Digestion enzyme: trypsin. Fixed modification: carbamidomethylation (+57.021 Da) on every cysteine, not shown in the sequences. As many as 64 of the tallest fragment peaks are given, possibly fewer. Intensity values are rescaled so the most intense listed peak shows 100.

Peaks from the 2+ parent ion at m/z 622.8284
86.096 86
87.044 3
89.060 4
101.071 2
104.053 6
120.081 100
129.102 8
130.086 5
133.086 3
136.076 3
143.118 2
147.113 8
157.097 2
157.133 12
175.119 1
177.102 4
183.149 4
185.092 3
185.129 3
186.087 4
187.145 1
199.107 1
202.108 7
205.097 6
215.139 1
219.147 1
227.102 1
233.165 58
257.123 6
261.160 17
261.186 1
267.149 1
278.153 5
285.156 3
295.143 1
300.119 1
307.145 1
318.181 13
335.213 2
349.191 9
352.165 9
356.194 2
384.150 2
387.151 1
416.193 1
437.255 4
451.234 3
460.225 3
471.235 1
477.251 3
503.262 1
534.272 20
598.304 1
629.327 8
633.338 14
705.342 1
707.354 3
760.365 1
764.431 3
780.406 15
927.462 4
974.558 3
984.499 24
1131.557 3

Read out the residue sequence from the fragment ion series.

At charge 2+, a precursor m/z of 622.8284 gives a neutral mass of 1243.642 Da.

In the y series, reading runs from the C-terminus and begins at water plus a proton (19.018):
y1 147.113: +128.095 = K
y2 278.153: +131.040 = M
y3 349.191: +71.038 = A
y4 477.251: +128.060 = Q
y5 534.272: +57.021 = G
y6 633.338: +99.066 = V
y7 780.406: +147.068 = F
y9 984.499: +204.093 = perhaps F + G (order unknown)
y10 1131.557: +147.058 = F
From the final y ion to the full peptide (MH+): 113.09 = L/I

For the b series, read from the N-terminus and start from a proton (1.007):
b2 261.160: +260.153 = perhaps F + L/I (order unknown)
b3 318.181: +57.021 = G

Between the cleavages of b 318.181 and y 780.406, by the precursor mass: 147.07 = F

The peptide matched here is LFGFFVGQAMK; its mass is calculated as 1243.642 Da. Telling L from I takes more than these masses.

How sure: 0.99
Peak annotations:
120.08: Imm-F
86.10: Imm-L/I
233.17: a2+
984.50: y9+
534.27: y5+
261.16: b2+
780.41: y7+
633.34: y6+
318.18: b3+
349.19: y3+
352.17: int. FGF
129.10: y1-H2O+
147.11: y1+
257.12: int. GQA
104.05: Imm-M
205.10: int. FG
130.09: y1-NH3+
278.15: y2+
186.09: int. GQ
177.10: int. FG-CO
1131.56: y10+
460.23: y4-NH3+
477.25: y4+
451.23: int. GFFV
285.16: int. VGQ
157.10: int. VG
101.07: Imm-Q
356.19: int. VGQA
267.15: int. FF-CO
295.14: int. FF